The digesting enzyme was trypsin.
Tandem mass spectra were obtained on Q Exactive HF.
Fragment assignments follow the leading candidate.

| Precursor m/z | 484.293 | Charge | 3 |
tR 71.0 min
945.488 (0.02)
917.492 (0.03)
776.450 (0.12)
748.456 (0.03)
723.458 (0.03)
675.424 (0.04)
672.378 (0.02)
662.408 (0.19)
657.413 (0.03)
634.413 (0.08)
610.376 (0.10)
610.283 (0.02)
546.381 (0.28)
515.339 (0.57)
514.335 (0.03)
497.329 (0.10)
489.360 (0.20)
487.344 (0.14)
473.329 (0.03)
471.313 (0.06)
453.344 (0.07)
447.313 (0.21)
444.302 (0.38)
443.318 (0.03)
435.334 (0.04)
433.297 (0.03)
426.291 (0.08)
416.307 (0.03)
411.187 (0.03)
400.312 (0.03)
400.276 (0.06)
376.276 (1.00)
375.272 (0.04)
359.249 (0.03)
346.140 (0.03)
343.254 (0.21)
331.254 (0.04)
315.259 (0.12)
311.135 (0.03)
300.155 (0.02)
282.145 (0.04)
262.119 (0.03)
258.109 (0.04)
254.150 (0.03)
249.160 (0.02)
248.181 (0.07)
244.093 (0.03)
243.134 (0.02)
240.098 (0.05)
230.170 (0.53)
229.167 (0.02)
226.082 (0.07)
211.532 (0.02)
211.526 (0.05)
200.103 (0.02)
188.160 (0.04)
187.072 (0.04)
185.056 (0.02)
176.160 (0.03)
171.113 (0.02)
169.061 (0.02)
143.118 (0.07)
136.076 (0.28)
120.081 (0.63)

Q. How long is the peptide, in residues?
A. Residues: 9.

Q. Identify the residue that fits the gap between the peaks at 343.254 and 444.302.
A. Here the gap is 101.048, a match for threonine (T) with its residue mass of 101.048.

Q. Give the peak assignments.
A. 376.276 y1, 489.360 y2, 546.381 y3, 675.424 y4, 343.254 b1, 444.302 b2, 515.339 b3, 662.408 b4, 776.450 b5, 359.249 y1-NH3, 657.413 y4-H2O, 426.291 b2-H2O, 497.329 b3-H2O, 945.488 b7-NH3, 315.259 a1, 416.307 a2, 487.344 a3, 634.413 a4, 748.456 a5, 143.118 GL-CO internal, 169.061 EG-H2O internal, 171.113 GL internal, 187.072 EG internal, 226.082 NE-H2O internal, 244.093 NE internal, 262.119 FN internal, 282.145 EGL-H2O internal, 300.155 EGL internal, 120.081 F immonium, 230.170 whole tag

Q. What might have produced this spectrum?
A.
* [TMT6plex]-ITAFNEGLK[TMT6plex] (prob. 99%)

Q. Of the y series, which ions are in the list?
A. y1, y2, y3 and y4.

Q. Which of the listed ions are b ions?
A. b1, b2, b3, b4 and b5.

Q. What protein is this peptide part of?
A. Hemoglobin subunit beta-2 (Hbb-b2, P02089), residues 69 to 77 (other genes whose proteins hold it: 1).